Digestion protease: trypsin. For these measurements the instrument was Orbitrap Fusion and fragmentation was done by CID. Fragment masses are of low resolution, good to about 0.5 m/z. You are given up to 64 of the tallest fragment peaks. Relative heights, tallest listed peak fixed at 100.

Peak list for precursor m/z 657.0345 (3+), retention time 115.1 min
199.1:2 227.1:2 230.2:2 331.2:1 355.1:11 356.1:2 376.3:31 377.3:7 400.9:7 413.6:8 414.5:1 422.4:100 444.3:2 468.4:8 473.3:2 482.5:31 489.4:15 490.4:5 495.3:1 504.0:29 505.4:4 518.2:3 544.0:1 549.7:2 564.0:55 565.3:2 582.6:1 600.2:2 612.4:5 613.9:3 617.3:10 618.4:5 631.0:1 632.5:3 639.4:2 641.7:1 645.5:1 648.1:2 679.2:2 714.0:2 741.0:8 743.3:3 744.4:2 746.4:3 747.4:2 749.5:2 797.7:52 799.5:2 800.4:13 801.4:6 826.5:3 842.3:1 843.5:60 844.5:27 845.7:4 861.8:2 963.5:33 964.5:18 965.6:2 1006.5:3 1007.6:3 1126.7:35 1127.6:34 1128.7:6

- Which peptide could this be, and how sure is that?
  [TMT6plex]-TLPAMGYYPEQIK[TMT6plex]
Match confidence: almost certain, 99%

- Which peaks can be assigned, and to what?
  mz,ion
376.3,y1
489.4,y2
617.3,y3
746.4,y4
843.5,y5
422.4,y5(2+)
1006.5,y6
504.0,y6(2+)
613.9,y8(2+)
444.3,b2
743.3,b5
800.4,b6
400.9,b6(2+)
963.5,b7
482.5,b7(2+)
1126.7,b8
564.0,b8(2+)
741.0,b11(2+)
797.7,b12(2+)
826.5,y5-17
473.3,b7-18(2+)
377.3,y1 isotope
490.4,y2 isotope
618.4,y3 isotope
744.4,b5 isotope
801.4,b6 isotope
844.5,y5 isotope
964.5,b7 isotope

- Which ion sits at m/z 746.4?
  The ion y4 gives the peak at m/z 746.4; it corresponds to the last 4 residues (EQIK), charge 1+.

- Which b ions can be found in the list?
  b2, b5, b6, b7, b8, b11 and b12.